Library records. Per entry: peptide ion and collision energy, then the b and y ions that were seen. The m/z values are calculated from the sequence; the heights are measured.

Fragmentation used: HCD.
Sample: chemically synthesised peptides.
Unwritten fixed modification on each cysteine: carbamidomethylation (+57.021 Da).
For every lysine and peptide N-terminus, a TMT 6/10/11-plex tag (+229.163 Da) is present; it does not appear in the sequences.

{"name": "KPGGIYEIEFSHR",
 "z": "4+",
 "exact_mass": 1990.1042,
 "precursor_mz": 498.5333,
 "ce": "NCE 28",
 "peaks": [[175.119, 30, "y1"], [200.109, 10, "y3^2+"], [273.643, 50, "y4^2+"], [294.218, 20, "b1^2+"], [312.178, 30, "y2"], [338.164, 30, "y5^2+"], [394.706, 50, "y6^2+"], [399.210, 130, "y3"], [399.766, 60, "b4^2+"], [456.308, 450, "b5^2+"], [459.227, 10, "y7^2+"], [537.839, 370, "b6^2+"], [540.759, 10, "y8^2+"], [546.278, 300, "y4"], [587.428, 10, "b1"], [602.361, 999, "b7^2+"], [658.903, 200, "b8^2+"], [675.321, 300, "y5"], [723.424, 120, "b9^2+"], [788.405, 80, "y6"], [917.448, 30, "y7"]]}

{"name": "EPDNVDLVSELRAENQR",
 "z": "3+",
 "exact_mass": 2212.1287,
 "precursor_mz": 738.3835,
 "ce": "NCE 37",
 "peaks": [[175.119, 569, "y1"], [303.178, 90, "y2"], [359.213, 999, "b1"], [387.204, 20, "y6^2+"], [417.220, 250, "y3"], [443.746, 270, "y7^2+"], [456.266, 50, "b2"], [508.268, 20, "y8^2+"], [546.263, 90, "y4"], [551.784, 50, "y9^2+"], [571.292, 739, "b3"], [601.318, 30, "y10^2+"], [617.300, 350, "y5"], [657.860, 400, "y11^2+"], [685.335, 759, "b4"], [715.373, 40, "y12^2+"], [764.908, 20, "y13^2+"], [773.401, 20, "y6"], [784.404, 100, "b5"], [821.929, 180, "y14^2+"], [879.442, 30, "y15^2+"], [886.485, 40, "y7"], [899.431, 919, "b6"], [927.969, 180, "y16^2+"], [1012.515, 170, "b7"], [1015.528, 20, "y8"], [1102.560, 30, "y9"], [1111.583, 30, "b8"], [1198.615, 20, "b9"], [1314.712, 20, "y11"], [1327.658, 20, "b10"], [1440.742, 20, "b11"]]}

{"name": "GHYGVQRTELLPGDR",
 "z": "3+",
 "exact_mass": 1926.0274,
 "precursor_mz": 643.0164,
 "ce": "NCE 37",
 "peaks": [[175.119, 999, "y1"], [287.192, 90, "b1"], [290.146, 30, "y2"], [294.161, 30, "b3^2+"], [322.671, 170, "b4^2+"], [372.206, 50, "b5^2+"], [424.251, 190, "b2"], [436.235, 50, "b6^2+"], [444.220, 350, "y4"], [514.285, 100, "b7^2+"], [557.304, 120, "y5"], [587.314, 110, "b3"], [629.331, 410, "b9^2+"], [642.357, 979, "y11^2+"], [644.335, 150, "b4"], [670.388, 170, "y6"], [670.868, 70, "y12^2+"], [685.873, 340, "b10^2+"], [742.415, 420, "b11^2+"], [743.404, 220, "b5"], [752.399, 80, "y13^2+"], [799.431, 120, "y7"], [819.452, 60, "b13^2+"], [820.929, 80, "y14^2+"], [871.462, 40, "b6"], [876.965, 539, "b14^2+"], [900.479, 220, "y8"], [1128.611, 90, "b8"]]}

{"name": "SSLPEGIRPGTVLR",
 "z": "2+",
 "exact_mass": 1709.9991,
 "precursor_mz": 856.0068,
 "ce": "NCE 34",
 "peaks": [[175.119, 999, "y1"], [288.203, 80, "y2"], [317.202, 280, "b1"], [387.271, 60, "y3"], [404.234, 589, "b2"], [484.804, 390, "y9^2+"], [517.318, 759, "b3"], [535.314, 60, "b8^2+"], [597.851, 310, "y11^2+"], [642.393, 549, "y6"], [654.393, 120, "y12^2+"], [697.909, 100, "y13^2+"], [712.409, 100, "b12^2+"], [743.414, 539, "b5"], [768.951, 320, "b13^2+"], [800.435, 70, "b6"], [913.519, 90, "b7"], [968.600, 330, "y9"], [1069.620, 220, "b8"], [1194.695, 110, "y11"], [1423.811, 50, "b12"], [1536.895, 230, "b13"]]}

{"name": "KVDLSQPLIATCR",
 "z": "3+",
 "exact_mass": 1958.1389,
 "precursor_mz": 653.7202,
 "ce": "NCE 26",
 "peaks": [[175.119, 70, "y1"], [294.218, 40, "b1^2+"], [335.150, 10, "y2"], [343.752, 50, "b2^2+"], [401.265, 979, "b3^2+"], [415.731, 170, "y7^2+"], [436.197, 30, "y3"], [457.807, 130, "b4^2+"], [501.323, 160, "b5^2+"], [507.234, 110, "y4"], [565.353, 999, "b6^2+"], [613.879, 60, "b7^2+"], [620.318, 120, "y5"], [670.421, 230, "b8^2+"], [726.963, 130, "b9^2+"], [733.403, 50, "y6"], [762.482, 80, "b10^2+"], [801.523, 10, "b3"], [813.006, 30, "b11^2+"], [830.455, 430, "y7"], [914.608, 20, "b4"], [958.514, 40, "y8"], [1001.640, 20, "b5"], [1045.546, 50, "y9"], [1129.698, 60, "b6"], [1158.630, 180, "y10"], [1273.657, 20, "y11"]]}

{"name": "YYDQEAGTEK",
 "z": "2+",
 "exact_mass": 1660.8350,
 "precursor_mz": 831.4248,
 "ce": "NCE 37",
 "peaks": [[376.276, 480, "y1"], [393.234, 559, "b1"], [505.318, 190, "y2"], [556.297, 190, "b2"], [606.366, 120, "y3"], [663.387, 360, "y4"], [671.324, 999, "b3"], [734.425, 400, "y5"], [799.382, 220, "b4"], [863.467, 160, "y6"], [928.425, 340, "b5"], [991.526, 280, "y7"], [999.462, 150, "b6"], [1056.484, 90, "b7"], [1106.553, 140, "y8"], [1157.531, 60, "b8"], [1269.616, 160, "y9"], [1286.574, 80, "b9"]]}

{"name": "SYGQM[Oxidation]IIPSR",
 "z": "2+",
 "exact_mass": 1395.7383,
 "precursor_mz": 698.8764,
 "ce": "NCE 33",
 "peaks": [[175.119, 719, "y1"], [262.151, 64, "y2"], [317.202, 537, "b1"], [359.204, 999, "y3"], [472.288, 258, "y4"], [480.266, 269, "b2"], [537.287, 107, "b3"], [585.372, 140, "y5"], [665.346, 387, "b4"], [732.407, 32, "y6"], [812.381, 258, "b5"], [860.466, 32, "y7"], [917.487, 86, "y8"], [925.465, 279, "b6"], [1038.549, 290, "b7"], [1080.551, 64, "y9"], [1222.634, 32, "b9"]]}

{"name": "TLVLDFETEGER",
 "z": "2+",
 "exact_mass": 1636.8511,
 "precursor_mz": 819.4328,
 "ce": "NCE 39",
 "peaks": [[175.119, 819, "y1"], [304.162, 40, "y2"], [331.218, 979, "b1"], [361.183, 809, "y3"], [444.302, 949, "b2"], [490.226, 110, "y4"], [543.370, 779, "b3"], [591.273, 460, "y5"], [656.454, 250, "b4"], [720.316, 70, "y6"], [771.481, 969, "b5"], [867.384, 999, "y7"], [918.550, 160, "b6"], [982.411, 190, "y8"], [1047.592, 160, "b7"], [1095.495, 240, "y9"], [1148.640, 50, "b8"], [1194.564, 170, "y10"], [1277.683, 30, "b9"], [1307.648, 150, "y11"], [1334.704, 20, "b10"], [1463.747, 40, "b11"]]}

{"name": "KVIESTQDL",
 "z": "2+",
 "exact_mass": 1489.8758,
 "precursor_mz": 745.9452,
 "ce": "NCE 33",
 "peaks": [[132.102, 20, "y1"], [247.129, 30, "y2"], [375.187, 30, "y3"], [464.815, 240, "b4^2+"], [508.331, 140, "b5^2+"], [558.855, 200, "b6^2+"], [587.428, 60, "b1"], [622.884, 300, "b7^2+"], [680.398, 999, "b8^2+"], [686.497, 50, "b2"], [799.581, 50, "b3"], [928.623, 80, "b4"], [1015.655, 50, "b5"], [1116.703, 50, "b6"], [1244.761, 10, "b7"], [1359.788, 10, "b8"]]}

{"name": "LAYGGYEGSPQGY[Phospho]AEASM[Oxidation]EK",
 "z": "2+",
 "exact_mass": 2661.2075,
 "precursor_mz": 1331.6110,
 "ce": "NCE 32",
 "peaks": [[343.254, 490, "b1"], [376.276, 490, "y1"], [414.291, 609, "b2"], [505.318, 130, "y2"], [577.355, 549, "b3"], [634.376, 320, "b4"], [652.354, 140, "y3"], [691.398, 210, "b5"], [739.386, 130, "y4"], [810.423, 230, "y5"], [854.461, 290, "b6"], [983.504, 649, "b7"], [1010.503, 110, "y7"], [1040.525, 260, "b8"], [1127.557, 999, "b9"], [1310.554, 120, "y9"], [1352.668, 210, "b11"], [1535.665, 340, "y11"], [1652.719, 150, "b13"], [1679.719, 130, "y13"], [1852.799, 110, "b15"]]}

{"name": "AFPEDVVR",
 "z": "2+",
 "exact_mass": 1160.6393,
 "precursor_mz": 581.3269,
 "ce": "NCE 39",
 "peaks": [[175.119, 949, "y1"], [274.187, 90, "y2"], [301.207, 609, "b1"], [357.693, 20, "y6^2+"], [373.256, 999, "y3"], [448.276, 679, "b2"], [488.283, 210, "y4"], [545.328, 10, "b3"], [617.325, 20, "y5"], [674.371, 130, "b4"], [714.378, 270, "y6"], [789.398, 919, "b5"], [861.446, 150, "y7"], [888.466, 180, "b6"], [987.535, 80, "b7"]]}

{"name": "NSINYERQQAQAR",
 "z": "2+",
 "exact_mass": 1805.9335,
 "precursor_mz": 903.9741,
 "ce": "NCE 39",
 "peaks": [[175.119, 999, "y1"], [246.156, 90, "y2"], [344.213, 430, "b1"], [374.215, 70, "y3"], [431.245, 440, "b2"], [544.329, 250, "b3"], [573.310, 120, "y5"], [658.372, 360, "b4"], [701.369, 240, "y6"], [732.371, 100, "y12^2+"], [781.400, 220, "b11^2+"], [816.918, 120, "b12^2+"], [821.435, 200, "b5"], [950.478, 320, "b6"], [1106.579, 90, "b7"], [1561.792, 90, "b11"]]}

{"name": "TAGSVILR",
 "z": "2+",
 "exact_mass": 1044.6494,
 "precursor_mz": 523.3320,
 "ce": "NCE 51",
 "peaks": [[175.119, 869, "y1"], [288.203, 90, "y2"], [331.218, 200, "b1"], [358.227, 20, "y7^2+"], [401.287, 30, "y3"], [402.255, 120, "b2"], [459.276, 350, "b3"], [500.355, 20, "y4"], [546.308, 999, "b4"], [587.388, 20, "y5"], [644.409, 40, "y6"], [645.377, 190, "b5"], [715.446, 40, "y7"], [758.461, 20, "b6"]]}

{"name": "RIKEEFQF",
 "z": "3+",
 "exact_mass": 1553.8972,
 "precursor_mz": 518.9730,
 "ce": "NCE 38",
 "peaks": [[166.086, 832, "y1"], [193.639, 166, "b1^2+"], [294.145, 150, "y2"], [386.271, 100, "b1"], [428.810, 100, "b3^2+"], [441.213, 17, "y3"], [493.332, 250, "b4^2+"], [557.853, 999, "b5^2+"], [631.387, 782, "b6^2+"], [695.416, 450, "b7^2+"]]}